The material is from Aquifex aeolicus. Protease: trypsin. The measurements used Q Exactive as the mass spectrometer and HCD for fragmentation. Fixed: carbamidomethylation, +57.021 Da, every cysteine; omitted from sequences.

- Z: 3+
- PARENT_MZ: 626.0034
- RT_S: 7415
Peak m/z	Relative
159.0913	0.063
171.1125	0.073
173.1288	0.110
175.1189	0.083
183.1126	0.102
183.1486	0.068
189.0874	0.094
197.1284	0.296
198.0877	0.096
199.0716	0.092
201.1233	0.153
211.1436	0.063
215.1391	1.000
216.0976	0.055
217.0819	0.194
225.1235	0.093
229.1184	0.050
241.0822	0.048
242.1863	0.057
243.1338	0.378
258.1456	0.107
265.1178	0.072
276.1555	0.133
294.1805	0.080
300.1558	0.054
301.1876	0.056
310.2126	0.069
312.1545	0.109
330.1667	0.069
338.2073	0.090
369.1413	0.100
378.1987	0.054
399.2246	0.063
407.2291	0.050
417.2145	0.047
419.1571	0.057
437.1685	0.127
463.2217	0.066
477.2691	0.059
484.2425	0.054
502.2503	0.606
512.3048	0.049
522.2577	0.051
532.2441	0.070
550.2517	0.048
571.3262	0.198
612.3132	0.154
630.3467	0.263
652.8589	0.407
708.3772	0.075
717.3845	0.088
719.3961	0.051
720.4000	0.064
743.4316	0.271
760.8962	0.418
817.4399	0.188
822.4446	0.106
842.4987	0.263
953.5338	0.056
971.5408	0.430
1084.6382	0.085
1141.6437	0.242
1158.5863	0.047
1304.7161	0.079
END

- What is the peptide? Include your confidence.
  EILSEYGIEVLKPEEK (99%)

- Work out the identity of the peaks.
  171.1125 (int. GI), 173.1288 (int. LS-CO), 183.1126 (int. LS-H2O), 189.0874 (int. SE-CO), 199.0716 (int. SE-H2O), 201.1233 (int. LS), 215.1391 (a2), 217.0819 (int. SE), 225.1235 (b2-H2O), 229.1184 (int. EV), 242.1863 (int. LK), 243.1338 (b2), 258.1456 (y2-H2O), 276.1555 (y2), 300.1558 (int. GIE), 312.1545 (int. LSE-H2O), 330.1667 (int. LSE), 338.2073 (b3-H2O), 399.2246 (int. GIEV), 437.1685 (int. SEYG), 463.2217 (int. EYGI), 477.2691 (y8-H2O 2+), 484.2425 (y4-H2O), 502.2503 (y4), 571.3262 (y10 2+), 630.3467 (y5), 652.8589 (y11 2+), 708.3772 (y12-H2O 2+), 717.3845 (y12 2+), 743.4316 (y6), 760.8962 (y13 2+), 817.4399 (y14 2+), 842.4987 (y7), 953.5338 (y8-H2O), 971.5408 (y8), 1141.6437 (y10), 1304.7161 (y11)